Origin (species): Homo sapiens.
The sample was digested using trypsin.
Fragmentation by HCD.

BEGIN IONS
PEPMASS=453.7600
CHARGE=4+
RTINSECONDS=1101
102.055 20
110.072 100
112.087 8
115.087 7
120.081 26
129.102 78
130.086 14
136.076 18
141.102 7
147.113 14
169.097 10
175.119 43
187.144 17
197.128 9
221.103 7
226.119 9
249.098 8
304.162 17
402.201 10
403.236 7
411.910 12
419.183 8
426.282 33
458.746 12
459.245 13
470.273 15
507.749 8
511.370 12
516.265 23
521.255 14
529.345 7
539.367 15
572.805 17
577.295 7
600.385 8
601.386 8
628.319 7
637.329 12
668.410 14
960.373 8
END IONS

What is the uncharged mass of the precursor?
The expression (m/z − 1.00728) × 4 evaluates to 1811.011 Da.

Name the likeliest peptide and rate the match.
RVLGLELNKDRDVER
Chance of being right: 99%

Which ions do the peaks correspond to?
  175.119 y1
  426.282 b4
  120.081 b2-NH3++
  516.265 y8++
  102.055 Imm-E
  572.805 y9++
  304.162 y2
  539.367 b5
  668.410 b6
  459.245 y7++
  637.329 y10++
  511.370 a5
  507.749 y8-NH3++
  112.087 Imm-R-NH3
  628.319 y10-H2O++

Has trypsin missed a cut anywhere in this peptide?
3 altogether: after R1, K9 and R11.

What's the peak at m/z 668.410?
That's b6 at m/z 668.410, in other words the first 6 residues (RVLGLE), charge 1+.

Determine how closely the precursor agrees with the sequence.
m/z calculated: 453.7576. Resulting error: +5.3 ppm.

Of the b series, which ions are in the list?
b4, b5 and b6.